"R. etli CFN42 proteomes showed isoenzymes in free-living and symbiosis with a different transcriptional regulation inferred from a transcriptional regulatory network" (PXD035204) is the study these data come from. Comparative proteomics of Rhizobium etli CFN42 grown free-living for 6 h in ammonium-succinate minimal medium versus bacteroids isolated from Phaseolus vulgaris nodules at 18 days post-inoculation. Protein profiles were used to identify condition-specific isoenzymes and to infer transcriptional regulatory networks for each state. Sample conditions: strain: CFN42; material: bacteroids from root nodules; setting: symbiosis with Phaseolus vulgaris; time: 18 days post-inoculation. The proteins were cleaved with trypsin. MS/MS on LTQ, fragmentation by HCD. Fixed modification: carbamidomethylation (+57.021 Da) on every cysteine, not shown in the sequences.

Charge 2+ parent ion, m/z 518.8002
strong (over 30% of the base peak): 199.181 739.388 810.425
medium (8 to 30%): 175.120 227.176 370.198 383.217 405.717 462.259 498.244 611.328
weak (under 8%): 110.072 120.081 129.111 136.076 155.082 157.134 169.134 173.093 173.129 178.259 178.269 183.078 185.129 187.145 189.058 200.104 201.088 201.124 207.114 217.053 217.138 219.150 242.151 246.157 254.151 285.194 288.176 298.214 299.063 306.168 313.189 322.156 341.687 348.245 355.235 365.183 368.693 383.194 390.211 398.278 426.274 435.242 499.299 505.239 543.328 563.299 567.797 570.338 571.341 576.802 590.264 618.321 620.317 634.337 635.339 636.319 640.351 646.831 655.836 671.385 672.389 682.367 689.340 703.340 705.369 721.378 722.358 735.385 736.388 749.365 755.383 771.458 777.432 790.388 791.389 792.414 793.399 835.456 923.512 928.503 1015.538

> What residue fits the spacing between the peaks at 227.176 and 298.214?
The two peaks differ by 71.038; this matches alanine (A), residue mass 71.037.

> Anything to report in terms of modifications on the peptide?
No, none to report.

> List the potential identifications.
LLAGAIDHAR
Confidence in the match: 99%

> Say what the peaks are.
110.072: immonium H
157.134: int(LA-CO)
175.120: y1
185.129: int(LA)
199.181: a2
200.104: int(AGA)
227.176: b2
242.151: int(LAG)
246.157: y2
298.214: b3
306.168: y5^2
313.189: int(LAGA)
341.687: y6^2
355.235: b4
370.198: y7^2
383.217: y3
398.278: a5
405.717: y8^2
426.274: b5
462.259: y9^2
498.244: y4
611.328: y5
682.367: y6
721.378: y7-H2O
722.358: y7-NH3
739.388: y7
792.414: y8-H2O
793.399: y8-NH3
810.425: y8
923.512: y9
Looks chimeric with: EAVTAQLM(+15.99)R, 2+, precursor 517.77. Ions: b2 201.088, y2 322.156, y3 435.242, y4 563.299, y5 634.337, y6 735.385